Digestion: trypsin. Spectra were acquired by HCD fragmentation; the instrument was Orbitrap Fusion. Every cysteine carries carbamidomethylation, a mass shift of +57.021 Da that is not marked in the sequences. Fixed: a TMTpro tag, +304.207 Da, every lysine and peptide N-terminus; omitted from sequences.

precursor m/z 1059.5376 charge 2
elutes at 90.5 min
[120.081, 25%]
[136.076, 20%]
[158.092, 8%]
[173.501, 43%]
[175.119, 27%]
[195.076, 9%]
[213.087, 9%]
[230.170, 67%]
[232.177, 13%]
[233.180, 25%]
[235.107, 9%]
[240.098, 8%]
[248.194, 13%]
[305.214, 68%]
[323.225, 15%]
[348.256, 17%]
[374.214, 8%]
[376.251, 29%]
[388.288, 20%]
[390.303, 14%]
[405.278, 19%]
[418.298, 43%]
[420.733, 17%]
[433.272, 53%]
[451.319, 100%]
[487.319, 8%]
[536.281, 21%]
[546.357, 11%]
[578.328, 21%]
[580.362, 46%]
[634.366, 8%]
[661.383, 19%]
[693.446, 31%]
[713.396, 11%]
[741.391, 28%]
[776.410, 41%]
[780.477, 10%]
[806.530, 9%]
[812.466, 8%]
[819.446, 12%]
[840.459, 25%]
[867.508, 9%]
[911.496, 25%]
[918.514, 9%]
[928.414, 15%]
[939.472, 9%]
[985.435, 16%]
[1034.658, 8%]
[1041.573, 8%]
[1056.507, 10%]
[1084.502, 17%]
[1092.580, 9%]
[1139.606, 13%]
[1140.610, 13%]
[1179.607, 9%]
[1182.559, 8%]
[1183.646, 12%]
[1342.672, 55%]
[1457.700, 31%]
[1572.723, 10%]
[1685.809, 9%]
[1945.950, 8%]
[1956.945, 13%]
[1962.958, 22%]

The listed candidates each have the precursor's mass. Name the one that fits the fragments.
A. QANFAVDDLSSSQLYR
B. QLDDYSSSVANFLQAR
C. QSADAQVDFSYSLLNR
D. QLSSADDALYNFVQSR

Choice B (QLDDYSSSVANFLQAR). The counts of b and y ions that match are 3 for A, 16 for B, 3 for C and 5 for D.

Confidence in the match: near certain
Fragment annotation: 305.214 = tag ion, 1342.672 = y12, 433.272 = b1, 776.410 = b4, 1457.700 = y13, 175.119 = y1, 120.081 = immonium F, 136.076 = immonium Y, 661.383 = b3, 405.278 = a1, 819.446 = y7, 546.357 = b2, 1572.723 = y14, 1179.607 = y11, 1685.809 = y15, 1092.580 = y10, 918.514 = y8, 939.472 = b5, 1182.559 = b8-H2O, 374.214 = y3, 634.366 = y5, 158.092 = y1-NH3